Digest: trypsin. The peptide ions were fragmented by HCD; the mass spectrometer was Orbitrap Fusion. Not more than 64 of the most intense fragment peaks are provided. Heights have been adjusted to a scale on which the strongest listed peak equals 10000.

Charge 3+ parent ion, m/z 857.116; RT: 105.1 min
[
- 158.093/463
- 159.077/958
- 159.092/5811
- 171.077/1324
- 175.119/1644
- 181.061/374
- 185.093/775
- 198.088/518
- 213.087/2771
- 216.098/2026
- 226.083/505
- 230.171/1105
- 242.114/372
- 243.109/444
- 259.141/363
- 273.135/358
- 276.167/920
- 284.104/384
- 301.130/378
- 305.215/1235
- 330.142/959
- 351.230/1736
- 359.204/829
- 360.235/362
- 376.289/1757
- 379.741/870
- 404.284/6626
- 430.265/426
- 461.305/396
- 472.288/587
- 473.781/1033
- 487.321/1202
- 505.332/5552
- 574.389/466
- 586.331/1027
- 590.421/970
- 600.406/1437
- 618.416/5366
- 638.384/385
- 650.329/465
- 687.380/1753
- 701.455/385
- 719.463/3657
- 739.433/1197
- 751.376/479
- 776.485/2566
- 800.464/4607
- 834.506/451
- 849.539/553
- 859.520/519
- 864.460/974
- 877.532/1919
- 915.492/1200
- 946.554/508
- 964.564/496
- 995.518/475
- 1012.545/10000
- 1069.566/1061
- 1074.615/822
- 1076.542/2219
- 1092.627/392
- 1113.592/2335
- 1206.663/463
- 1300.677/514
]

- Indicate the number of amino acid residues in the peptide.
  The peptide has 20 residues.

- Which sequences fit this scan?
  (tmtpro)-VTITGTSQNWTPDLTNLM(ox)TR 99%

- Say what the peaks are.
  1012.545 -> y9-CH4SO | 404.284 -> b1 | 159.092 -> immonium W | 505.332 -> b2 | 618.416 -> b3 | 800.464 -> y7-CH4SO | 719.463 -> b4 | 213.087 -> int(PD) | 776.485 -> b5 | 1113.592 -> y10-CH4SO | 1076.542 -> y9 | 216.098 -> int(SQ) | 877.532 -> b6 | 376.289 -> a1 | 687.380 -> y6-CH4SO | 175.119 -> y1 | 600.406 -> b3-H2O | 305.215 -> whole tag | 487.321 -> b2-H2O | 915.492 -> y8-CH4SO | 586.331 -> y5-CH4SO | 864.460 -> y7 | 590.421 -> a3 | 330.142 -> int(SQN) | 159.077 -> int(TG) | 276.167 -> y2 | 359.204 -> y3-CH4SO | 1074.615 -> b8-H2O | 185.093 -> int(PD-CO) | 472.288 -> y4-CH4SO | 849.539 -> a6 | 859.520 -> b6-H2O | 198.088 -> int(SQ-H2O) | 946.554 -> b7-H2O | 964.564 -> b7 | 751.376 -> y6 | 650.329 -> y5 | 158.093 -> y1-NH3 | 1206.663 -> b9 | 243.109 -> int(QN) | 1092.627 -> b8 | 701.455 -> b4-H2O | 301.130 -> int(NW) | 259.141 -> y2-NH3 | 273.135 -> int(NW-CO)

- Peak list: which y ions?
  y1, y2, y5, y6, y7 and y9.

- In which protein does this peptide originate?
  Olfactory marker protein (Omp, P08523), residues 78 to 97.